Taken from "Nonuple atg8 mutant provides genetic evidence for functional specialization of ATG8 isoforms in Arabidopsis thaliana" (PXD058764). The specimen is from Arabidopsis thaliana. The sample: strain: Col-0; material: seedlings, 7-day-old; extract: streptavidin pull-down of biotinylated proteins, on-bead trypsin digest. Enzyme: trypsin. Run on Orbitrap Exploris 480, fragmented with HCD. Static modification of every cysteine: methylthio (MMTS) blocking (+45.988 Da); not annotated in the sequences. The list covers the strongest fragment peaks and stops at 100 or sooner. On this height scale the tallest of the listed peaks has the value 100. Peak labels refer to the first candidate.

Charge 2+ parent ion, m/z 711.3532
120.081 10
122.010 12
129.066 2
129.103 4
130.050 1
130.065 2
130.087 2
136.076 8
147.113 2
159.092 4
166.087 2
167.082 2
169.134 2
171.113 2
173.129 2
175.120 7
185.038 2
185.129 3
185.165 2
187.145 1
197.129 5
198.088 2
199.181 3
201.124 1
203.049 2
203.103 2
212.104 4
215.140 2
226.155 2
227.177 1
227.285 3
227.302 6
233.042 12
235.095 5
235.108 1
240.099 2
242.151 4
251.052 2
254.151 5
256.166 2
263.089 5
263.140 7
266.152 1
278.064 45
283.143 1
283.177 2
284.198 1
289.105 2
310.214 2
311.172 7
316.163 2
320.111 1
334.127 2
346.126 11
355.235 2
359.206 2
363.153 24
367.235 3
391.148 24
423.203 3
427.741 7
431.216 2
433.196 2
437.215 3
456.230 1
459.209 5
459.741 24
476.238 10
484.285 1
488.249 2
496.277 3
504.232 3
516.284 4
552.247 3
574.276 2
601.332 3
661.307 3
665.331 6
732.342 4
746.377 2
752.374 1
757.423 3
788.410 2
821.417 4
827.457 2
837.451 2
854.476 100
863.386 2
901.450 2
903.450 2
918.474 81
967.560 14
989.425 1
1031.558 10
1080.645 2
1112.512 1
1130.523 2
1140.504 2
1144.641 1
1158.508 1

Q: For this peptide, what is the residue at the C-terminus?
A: Arginine (R)

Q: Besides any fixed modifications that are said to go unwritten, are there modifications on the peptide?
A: Yes, it bears formylation on K7 and oxidation on M11.

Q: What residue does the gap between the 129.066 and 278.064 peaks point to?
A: Here the gap is 148.998, a match for cysteine (C) with methylthio (MMTS) blocking with its residue mass of 148.997.

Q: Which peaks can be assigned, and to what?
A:
m/z 129.066: b2
m/z 175.120: y1
m/z 278.064: b3
m/z 334.127: internal-ACL
m/z 359.206: y3-CH4SO
m/z 363.153: a4
m/z 367.235: internal-LPK[Formyl]
m/z 391.148: b4
m/z 423.203: y3
m/z 427.741: y7-CH4SO^2+
m/z 459.741: y7^2+
m/z 476.238: a5
m/z 484.285: y8-CH4SO^2+
m/z 488.249: y4-CH4SO
m/z 496.277: internal-PK[Formyl]IE
m/z 504.232: b5
m/z 516.284: y8^2+
m/z 552.247: y4
m/z 601.332: y5-CH4SO
m/z 665.331: y5
m/z 757.423: y6-CH4SO
m/z 821.417: y6
m/z 854.476: y7-CH4SO
m/z 901.450: y7-NH3
m/z 918.474: y7
m/z 967.560: y8-CH4SO
m/z 1031.558: y8
m/z 1080.645: y9-CH4SO
m/z 1144.641: y9

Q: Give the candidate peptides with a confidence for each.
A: GACLLPK[Formyl]IETM[Oxidation]R
Reliability: fairly confident, 90%

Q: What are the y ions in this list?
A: y1, y3, y4, y5, y6, y7, y8 and y9.

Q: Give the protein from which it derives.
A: Albumin (ALB, P02769, Bos taurus), residues 198 to 209.

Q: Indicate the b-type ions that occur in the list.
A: b2, b3, b4 and b5.

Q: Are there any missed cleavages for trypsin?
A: None were missed.